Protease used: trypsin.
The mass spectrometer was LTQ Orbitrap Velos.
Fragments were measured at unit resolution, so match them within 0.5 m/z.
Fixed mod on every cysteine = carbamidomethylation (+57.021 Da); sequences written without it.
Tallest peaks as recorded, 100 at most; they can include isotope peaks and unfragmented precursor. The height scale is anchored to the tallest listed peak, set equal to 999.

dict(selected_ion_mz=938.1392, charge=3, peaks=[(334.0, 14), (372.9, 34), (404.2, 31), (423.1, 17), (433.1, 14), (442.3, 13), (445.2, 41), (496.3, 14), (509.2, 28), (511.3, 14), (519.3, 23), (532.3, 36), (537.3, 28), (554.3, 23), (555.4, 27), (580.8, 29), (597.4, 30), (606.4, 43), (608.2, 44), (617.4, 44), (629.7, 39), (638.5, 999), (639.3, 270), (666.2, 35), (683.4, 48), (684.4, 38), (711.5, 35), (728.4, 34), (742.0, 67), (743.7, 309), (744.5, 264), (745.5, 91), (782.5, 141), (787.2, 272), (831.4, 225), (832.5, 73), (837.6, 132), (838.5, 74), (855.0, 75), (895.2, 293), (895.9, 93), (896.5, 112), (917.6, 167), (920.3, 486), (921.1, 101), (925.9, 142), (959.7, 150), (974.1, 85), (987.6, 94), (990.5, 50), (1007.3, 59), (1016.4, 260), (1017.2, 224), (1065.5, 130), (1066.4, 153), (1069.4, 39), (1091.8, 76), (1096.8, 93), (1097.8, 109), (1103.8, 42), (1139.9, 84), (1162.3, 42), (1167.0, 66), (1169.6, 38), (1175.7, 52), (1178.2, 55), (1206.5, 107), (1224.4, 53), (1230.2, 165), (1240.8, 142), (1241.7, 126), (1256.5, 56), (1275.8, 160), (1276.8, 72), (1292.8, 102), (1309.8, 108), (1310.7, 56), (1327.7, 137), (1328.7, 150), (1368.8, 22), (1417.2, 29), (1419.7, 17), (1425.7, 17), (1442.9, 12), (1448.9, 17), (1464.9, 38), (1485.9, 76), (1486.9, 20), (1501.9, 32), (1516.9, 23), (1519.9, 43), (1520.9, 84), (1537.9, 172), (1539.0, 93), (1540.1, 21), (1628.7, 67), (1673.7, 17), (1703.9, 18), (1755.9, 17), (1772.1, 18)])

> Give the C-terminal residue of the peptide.
R, that is, arginine.

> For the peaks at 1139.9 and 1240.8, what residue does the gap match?
The gap comes to 100.9. The residue that fits is threonine (T), residue mass 101.0.

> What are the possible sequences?
NVQVLEVIEDTSPIPSM(ox)LSPQDTAGR
Certainty: 99%
Could also be: -

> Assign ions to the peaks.
372.9 (y7^2); 404.2 (y4); 519.3 (y5); 554.3 (b5); 638.5 (y12^2); 683.4 (b6); 743.7 (y14^2); 782.5 (b7); 787.2 (y15^2); 831.4 (y8); 832.5 (y8+i); 837.6 (y16^2); 895.2 (y17^2); 959.7 (y18^2); 1016.4 (y19^2); 1065.5 (y20^2); 1091.8 (y10); 1139.9 (b10); 1240.8 (b11); 1241.7 (b11+i); 1275.8 (y12); 1276.8 (y12+i); 1309.8 (b12-18); 1327.7 (b12); 1485.9 (y14); 1486.9 (y14+i); 1519.9 (b14-18); 1520.9 (b14-17); 1537.9 (b14); 1539.0 (b14+i)

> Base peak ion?
The ion y12^2 gives the peak at m/z 638.5; it corresponds to the last 12 residues (PSMLSPQDTAGR), charge 2+.

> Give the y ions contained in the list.
y4, y5, y7, y8, y10, y12, y14, y15, y16, y17, y18, y19 and y20.

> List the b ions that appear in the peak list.
b5, b6, b7, b10, b11, b12 and b14.